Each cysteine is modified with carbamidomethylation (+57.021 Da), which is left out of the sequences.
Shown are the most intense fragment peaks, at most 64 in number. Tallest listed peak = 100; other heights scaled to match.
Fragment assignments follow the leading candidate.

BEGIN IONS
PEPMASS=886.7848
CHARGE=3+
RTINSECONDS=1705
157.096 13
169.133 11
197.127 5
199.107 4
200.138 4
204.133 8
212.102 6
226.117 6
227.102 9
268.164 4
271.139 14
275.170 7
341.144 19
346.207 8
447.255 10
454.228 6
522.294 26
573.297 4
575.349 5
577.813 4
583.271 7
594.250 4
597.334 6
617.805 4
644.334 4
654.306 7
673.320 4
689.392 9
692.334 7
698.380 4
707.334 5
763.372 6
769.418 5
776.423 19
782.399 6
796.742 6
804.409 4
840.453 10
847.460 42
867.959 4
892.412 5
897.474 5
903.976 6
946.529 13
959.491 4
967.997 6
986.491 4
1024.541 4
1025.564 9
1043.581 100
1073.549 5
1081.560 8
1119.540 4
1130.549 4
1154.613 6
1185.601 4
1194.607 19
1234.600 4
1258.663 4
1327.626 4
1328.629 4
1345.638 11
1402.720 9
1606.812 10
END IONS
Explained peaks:
204.133	y2
275.170	y3
346.207	y4
447.255	y5
575.349	y6
689.392	y7
776.423	y8
847.460	y9
946.529	y10
1043.581	y11
522.294	y11 2+
1258.663	y13
1402.720	y15
1606.812	y17
867.959	y18 2+
967.997	y20 2+
1024.541	y21 2+
1081.560	y22 2+
1194.607	y24 2+
796.742	y24 3+
157.096	b2
271.139	b3
1025.564	y11-H2O
1154.613	y12-NH3
577.813	y12-NH3 2+
959.491	y20-NH3 2+
1185.601	y24-H2O 2+
594.250	b6-NH3
707.334	b7-NH3
692.334	b14-NH3 2+
169.133	internal PV-CO
197.127	internal PV
199.107	internal PE-CO
200.138	internal AK
212.102	internal NP
226.117	internal QP
227.102	internal PE
268.164	internal PVA
341.144	internal NPE
454.228	internal PENL
583.271	internal PENLE
597.334	internal PVASNK
654.306	internal PENLEA
Interpretation: GVNPENLEAKGFGSSQPVASNKTAAGK, almost certain, 99%
Monoisotopic mass: 2657.3409 Da
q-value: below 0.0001
Source protein: OmpA/MotB domain protein (Fjoh_0697, A5FM39)
Observed mass: 2657.333 Da
Order taken from the database: G1-V2, P4-E5, E8-A9, G11-F12, G13-S14, S15-Q16, G26-K27

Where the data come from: The specimen is from Flavobacterium johnsoniae UW101. Experimental condition: strain: UW101; extract: SDS-PAGE gel bands, trypsin digest. For digestion, trypsin was used. These spectra were measured on Orbitrap Fusion Lumos.